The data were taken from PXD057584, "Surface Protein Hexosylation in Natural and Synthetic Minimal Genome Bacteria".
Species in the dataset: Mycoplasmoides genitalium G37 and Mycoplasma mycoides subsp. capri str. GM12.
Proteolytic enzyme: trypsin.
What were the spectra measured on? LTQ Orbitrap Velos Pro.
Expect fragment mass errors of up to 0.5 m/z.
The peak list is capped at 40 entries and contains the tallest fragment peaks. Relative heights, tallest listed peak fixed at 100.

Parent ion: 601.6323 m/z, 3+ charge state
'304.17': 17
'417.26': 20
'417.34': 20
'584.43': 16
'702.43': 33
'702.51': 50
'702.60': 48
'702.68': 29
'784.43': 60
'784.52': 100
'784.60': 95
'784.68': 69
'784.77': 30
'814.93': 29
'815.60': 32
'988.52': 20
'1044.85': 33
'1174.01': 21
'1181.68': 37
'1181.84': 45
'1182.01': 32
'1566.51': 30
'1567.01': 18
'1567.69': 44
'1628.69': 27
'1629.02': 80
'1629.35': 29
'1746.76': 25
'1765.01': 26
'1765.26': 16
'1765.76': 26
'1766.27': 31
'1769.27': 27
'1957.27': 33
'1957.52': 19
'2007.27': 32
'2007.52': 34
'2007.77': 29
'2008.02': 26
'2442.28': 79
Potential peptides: unknown
Neutral mass: 1801.875 Da